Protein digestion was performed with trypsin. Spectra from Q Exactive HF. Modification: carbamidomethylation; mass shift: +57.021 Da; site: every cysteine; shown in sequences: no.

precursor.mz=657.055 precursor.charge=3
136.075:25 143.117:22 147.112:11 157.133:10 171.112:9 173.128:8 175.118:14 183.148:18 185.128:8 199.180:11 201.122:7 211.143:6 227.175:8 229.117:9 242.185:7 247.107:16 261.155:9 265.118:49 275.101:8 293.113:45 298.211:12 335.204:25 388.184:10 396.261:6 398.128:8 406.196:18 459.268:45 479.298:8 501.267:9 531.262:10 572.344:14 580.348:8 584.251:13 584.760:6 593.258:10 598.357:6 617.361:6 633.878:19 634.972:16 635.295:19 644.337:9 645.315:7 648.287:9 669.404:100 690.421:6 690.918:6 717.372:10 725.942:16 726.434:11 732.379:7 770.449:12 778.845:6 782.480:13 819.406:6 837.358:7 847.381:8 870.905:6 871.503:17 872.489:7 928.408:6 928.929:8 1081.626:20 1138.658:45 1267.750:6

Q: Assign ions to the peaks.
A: y7 at 669.40, a2 at 265.12, b2 at 293.11, y5 at 459.27, y12 at 1138.66, Y immonium at 136.08, y7^2 at 335.20, internal-IG-CO at 143.12, y11 at 1081.63, y13^2 at 633.88, b3 at 406.20, internal-PL-CO at 183.15, y9 at 871.50, y15^2 at 725.94, y6 at 572.34, y1 at 175.12, y16^2 at 782.48, internal-LIA at 298.21, y8 at 770.45, internal-LI-CO at 199.18, internal-IA-CO at 157.13, b3-H2O at 388.18, b4-H2O at 501.27, internal-IG at 171.11, internal-IA at 185.13, internal-LI at 227.18, b2-H2O at 275.10, internal-IK at 242.19, internal-PL at 211.14, y14^2 M+1 at 690.92, y14^2 at 690.42, internal-IKGP at 396.26

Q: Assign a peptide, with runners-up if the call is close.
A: {"EYLIAIKGPLTTPIGGGIR": "99%"}